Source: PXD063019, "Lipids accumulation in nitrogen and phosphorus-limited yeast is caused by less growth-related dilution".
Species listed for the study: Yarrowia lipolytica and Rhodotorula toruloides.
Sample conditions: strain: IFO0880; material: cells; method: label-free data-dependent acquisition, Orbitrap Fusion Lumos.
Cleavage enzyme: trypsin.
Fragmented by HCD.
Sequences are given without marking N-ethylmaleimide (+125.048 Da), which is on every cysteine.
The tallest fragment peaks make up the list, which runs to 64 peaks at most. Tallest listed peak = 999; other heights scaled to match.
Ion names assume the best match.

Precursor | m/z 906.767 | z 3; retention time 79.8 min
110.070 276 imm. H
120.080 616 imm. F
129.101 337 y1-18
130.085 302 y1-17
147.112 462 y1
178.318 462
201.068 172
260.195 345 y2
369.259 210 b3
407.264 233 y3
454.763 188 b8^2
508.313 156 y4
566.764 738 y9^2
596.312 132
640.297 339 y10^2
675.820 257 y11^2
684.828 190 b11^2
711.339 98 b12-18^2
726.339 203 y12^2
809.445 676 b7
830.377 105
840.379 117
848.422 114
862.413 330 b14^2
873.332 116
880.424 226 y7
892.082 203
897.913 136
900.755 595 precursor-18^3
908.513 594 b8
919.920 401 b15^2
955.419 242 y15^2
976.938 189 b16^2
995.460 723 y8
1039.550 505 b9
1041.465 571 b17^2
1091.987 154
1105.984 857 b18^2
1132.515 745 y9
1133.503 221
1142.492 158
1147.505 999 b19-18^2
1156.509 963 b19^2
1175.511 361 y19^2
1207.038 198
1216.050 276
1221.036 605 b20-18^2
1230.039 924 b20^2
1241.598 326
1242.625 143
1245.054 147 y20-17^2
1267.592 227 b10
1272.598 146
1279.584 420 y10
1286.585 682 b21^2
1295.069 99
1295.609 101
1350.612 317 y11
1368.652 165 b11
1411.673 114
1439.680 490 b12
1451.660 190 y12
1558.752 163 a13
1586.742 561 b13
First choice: LVRPEVDVMCTAFHDNEETFLK
Assignment confidence: 0.99
Formula: C120H184N30O38S2
Intensity explained: 84%
Backbone bonds with an ion: 16 of 21
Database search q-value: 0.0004
From protein: Albumin (ALB, P02768)
Taxon: Homo sapiens